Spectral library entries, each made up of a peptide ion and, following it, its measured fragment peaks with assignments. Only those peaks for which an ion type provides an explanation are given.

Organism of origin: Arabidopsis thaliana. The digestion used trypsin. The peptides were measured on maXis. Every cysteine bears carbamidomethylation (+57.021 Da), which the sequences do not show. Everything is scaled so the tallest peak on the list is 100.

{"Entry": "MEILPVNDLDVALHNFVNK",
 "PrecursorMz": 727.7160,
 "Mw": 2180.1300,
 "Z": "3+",
 "data": [[261.091,10.55,"b2"],[374.175,16.24,"b3"],[683.383,10.74,"b6"],[758.392,14.01,"y6"],[769.434,47.24,"a7"],[797.430,5.98,"b7"],[847.950,100.00,"y15 2+"],[871.480,8.54,"y7"],[942.507,11.96,"y8"],[1041.587,7.42,"y9"]]}
Reliability: very strong

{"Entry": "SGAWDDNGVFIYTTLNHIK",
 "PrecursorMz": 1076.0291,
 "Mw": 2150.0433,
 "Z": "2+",
 "data": [[260.199,30.38,"y2"],[397.261,27.40,"y3"],[511.307,53.02,"y4"],[517.203,51.28,"b5"],[607.353,22.39,"y5-NH3"],[725.422,22.11,"y6"],[728.254,22.85,"b7-H2O"],[826.470,36.78,"y7"],[875.433,28.32,"y15 2+"],[902.366,78.87,"b9"],[989.536,100.00,"y8"],[1067.011,77.55,"precursor-H2O 2+"],[1102.636,43.84,"y9"],[1162.505,54.97,"b11"],[1249.687,67.22,"y10"]]}
Reliability: very strong

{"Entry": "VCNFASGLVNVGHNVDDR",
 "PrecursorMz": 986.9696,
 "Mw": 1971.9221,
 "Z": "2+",
 "data": [[260.108,53.99,"b2"],[290.147,33.65,"y2"],[374.144,51.12,"b3"],[405.170,27.10,"y3"],[504.240,37.70,"y4"],[592.257,59.23,"b5"],[755.347,33.15,"y6"],[812.365,73.72,"y7"],[911.435,24.50,"y8"],[948.471,100.00,"b9"],[978.458,38.20,"precursor-NH3 2+"],[1025.474,86.10,"y9"],[1124.548,35.72,"y10"],[1125.553,49.92,"y10 isotope"],[1294.649,33.25,"y12"],[1381.695,29.27,"y13"],[1452.730,57.55,"y14"],[1683.798,43.45,"b16"],[1798.801,27.70,"b17"]]}
Reliability: very strong

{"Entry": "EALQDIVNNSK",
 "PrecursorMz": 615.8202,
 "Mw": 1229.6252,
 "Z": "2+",
 "data": [[201.086,5.90,"b2"],[234.145,10.39,"y2"],[242.150,25.12,"int. LQ"],[244.094,18.07,"int. QD"],[313.187,12.27,"int. ALQ"],[314.172,10.56,"b3"],[316.124,6.47,"int. NNS"],[328.162,6.04,"int. VNN"],[329.182,10.20,"y6-NH3 2+"],[331.162,13.81,"y3-NH3"],[348.188,37.21,"y3"],[357.178,41.87,"int. LQD"],[424.216,10.06,"b4-H2O"],[445.205,30.27,"y4-NH3"],[450.233,12.68,"y8-H2O 2+"],[462.231,100.00,"y4"],[539.245,24.32,"b5-H2O"],[544.270,17.21,"y5-NH3"],[557.262,9.57,"b5"],[561.299,95.02,"y5"],[674.380,45.63,"y6"],[772.386,21.63,"y7-NH3"],[789.410,95.26,"y7"],[899.465,6.56,"y8-H2O"],[900.445,64.75,"y8-NH3"],[917.472,39.84,"y8"],[1030.548,11.68,"y9"]]}
Reliability: very strong